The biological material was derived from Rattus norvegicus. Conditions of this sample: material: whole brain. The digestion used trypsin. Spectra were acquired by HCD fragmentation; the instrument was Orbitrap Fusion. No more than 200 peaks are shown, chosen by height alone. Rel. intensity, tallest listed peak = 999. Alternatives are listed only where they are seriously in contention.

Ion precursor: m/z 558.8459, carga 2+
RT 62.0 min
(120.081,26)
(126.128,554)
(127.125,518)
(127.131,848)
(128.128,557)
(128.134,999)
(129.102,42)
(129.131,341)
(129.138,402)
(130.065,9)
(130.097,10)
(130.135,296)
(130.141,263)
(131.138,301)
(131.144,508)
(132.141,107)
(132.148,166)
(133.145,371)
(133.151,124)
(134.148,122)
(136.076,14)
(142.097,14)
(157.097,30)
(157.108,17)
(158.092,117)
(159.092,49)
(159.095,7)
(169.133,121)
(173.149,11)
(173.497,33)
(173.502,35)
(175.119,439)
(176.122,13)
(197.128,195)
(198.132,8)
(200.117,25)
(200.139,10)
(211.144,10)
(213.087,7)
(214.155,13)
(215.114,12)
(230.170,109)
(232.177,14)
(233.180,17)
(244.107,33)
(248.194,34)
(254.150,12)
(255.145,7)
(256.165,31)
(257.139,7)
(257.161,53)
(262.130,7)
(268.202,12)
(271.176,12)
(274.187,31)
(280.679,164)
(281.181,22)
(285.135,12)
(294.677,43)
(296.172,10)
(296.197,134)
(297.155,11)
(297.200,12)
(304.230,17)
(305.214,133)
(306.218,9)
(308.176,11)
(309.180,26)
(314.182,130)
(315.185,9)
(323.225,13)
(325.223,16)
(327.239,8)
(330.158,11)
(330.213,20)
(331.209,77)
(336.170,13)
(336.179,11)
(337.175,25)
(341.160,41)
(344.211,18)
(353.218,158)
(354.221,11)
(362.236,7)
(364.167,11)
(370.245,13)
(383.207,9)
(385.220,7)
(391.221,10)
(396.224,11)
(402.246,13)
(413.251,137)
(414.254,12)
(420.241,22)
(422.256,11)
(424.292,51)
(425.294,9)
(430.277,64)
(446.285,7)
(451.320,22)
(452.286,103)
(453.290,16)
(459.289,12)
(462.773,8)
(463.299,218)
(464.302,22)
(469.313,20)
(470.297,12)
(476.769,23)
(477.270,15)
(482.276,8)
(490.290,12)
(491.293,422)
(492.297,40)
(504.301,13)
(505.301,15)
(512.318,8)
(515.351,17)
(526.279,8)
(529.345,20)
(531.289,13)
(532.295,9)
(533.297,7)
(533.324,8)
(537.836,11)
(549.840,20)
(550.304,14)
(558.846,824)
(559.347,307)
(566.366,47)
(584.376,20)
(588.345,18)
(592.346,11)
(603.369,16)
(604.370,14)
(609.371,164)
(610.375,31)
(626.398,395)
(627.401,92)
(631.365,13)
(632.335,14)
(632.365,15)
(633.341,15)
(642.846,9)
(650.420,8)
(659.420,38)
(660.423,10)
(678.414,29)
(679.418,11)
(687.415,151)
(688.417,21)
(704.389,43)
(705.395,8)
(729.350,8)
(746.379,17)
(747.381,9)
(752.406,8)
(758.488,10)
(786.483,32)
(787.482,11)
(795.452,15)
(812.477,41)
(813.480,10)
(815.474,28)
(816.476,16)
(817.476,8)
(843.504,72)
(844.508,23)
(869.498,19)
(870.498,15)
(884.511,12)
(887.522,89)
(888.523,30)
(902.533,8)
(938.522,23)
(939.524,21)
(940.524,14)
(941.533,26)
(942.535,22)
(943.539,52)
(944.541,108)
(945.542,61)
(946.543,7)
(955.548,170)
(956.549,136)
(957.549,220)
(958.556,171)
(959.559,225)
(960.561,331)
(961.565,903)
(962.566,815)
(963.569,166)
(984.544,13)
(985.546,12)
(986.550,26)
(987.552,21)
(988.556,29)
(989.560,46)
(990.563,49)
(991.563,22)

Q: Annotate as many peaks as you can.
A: 175.12 y1 +R, 274.19 y2 +V, 331.21 y3 +G, 430.28 y4 +V, 529.35 y5 +V, 626.40 y6 +P, 491.29 b1 +[TMTpro]-W, 588.35 b2 +P, 687.42 b3 +V, 786.48 b4 +V, 843.50 b5 +G, 157.11 y1-H2O, 158.09 y1-NH3, 257.16 y2-NH3, 314.18 y3-NH3, 413.25 y4-NH3, 512.32 y5-NH3, 609.37 y6-NH3, 463.30 a1, 659.42 a3, 758.49 a4, 549.84 precursor-H2O++, 558.85 precursor++, 256.17 int. VVG, 296.20 int. PVV, 353.22 int. PVVG, 452.29 int. PVVGV, 159.09 imm(W), 305.21 intact tag, 126.13 reporter ion, 127.13 reporter ion, 127.13 reporter ion, 128.13 reporter ion, 128.13 reporter ion, 129.13 reporter ion, 129.14 reporter ion, 130.14 reporter ion, 130.14 reporter ion, 131.14 reporter ion, 131.14 reporter ion, 132.14 reporter ion, 132.15 reporter ion, 133.15 reporter ion, 133.15 reporter ion, 134.15 reporter ion, 159.10 y1-NH3 M+1, 176.12 y1 M+1, 297.20 int. PVV M+1, 306.22 intact tag M+1, 315.19 y3-NH3 M+1, 354.22 int. PVVG M+1, 414.25 y4-NH3 M+1, 453.29 int. PVVGV M+1, 464.30 a1 M+1, 492.30 b1 M+1, 559.35 precursor++ M+1, 610.38 y6-NH3 M+1, 627.40 y6 M+1, 660.42 a3 M+1, 688.42 b3 M+1, 787.48 b4 M+1, 844.51 b5 M+1

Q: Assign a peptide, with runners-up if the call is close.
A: [TMTpro]-WPVVGVR
ID confidence: 99%

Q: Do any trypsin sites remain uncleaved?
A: Missed cleavages: none.